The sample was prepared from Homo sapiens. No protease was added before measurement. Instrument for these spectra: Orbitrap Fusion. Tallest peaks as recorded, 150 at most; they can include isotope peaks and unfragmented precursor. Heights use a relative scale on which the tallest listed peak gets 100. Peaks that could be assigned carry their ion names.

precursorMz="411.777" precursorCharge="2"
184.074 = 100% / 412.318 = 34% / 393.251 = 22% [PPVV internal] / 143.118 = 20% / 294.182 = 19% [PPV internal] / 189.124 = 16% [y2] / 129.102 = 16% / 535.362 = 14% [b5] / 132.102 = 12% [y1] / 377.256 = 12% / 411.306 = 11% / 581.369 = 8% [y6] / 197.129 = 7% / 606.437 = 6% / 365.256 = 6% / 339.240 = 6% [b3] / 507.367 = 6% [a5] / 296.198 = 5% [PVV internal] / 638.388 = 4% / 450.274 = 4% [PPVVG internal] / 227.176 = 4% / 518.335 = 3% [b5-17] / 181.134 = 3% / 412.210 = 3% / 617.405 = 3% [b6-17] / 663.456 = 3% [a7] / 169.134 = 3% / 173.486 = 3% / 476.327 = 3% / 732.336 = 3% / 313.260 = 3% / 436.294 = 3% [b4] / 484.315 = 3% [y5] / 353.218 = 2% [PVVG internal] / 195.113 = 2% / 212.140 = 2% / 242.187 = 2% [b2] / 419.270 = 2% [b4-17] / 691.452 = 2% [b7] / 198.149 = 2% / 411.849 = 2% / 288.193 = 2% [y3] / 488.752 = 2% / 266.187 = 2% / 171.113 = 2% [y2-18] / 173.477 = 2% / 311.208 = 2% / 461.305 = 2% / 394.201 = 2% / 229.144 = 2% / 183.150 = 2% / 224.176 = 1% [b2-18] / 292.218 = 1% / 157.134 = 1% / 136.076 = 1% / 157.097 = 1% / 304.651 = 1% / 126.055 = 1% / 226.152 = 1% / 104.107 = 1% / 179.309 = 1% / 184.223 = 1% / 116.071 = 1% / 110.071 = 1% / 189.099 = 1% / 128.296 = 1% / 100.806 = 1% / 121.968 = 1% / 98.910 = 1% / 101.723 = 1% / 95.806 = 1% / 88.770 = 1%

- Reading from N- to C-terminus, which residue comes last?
  That is leucine or isoleucine (L/I).

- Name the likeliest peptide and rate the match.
  KLPPVVGI, confident

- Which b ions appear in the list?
  b2, b3, b4, b5 and b7.

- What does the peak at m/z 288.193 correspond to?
  mz=288.193; ion=y3; description=the last 3 residues (VGI), charge 1+

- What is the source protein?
  Dual specificity tyrosine-phosphorylation-regulated kinase 3 (DYRK3, O43781), residues 554 to 561.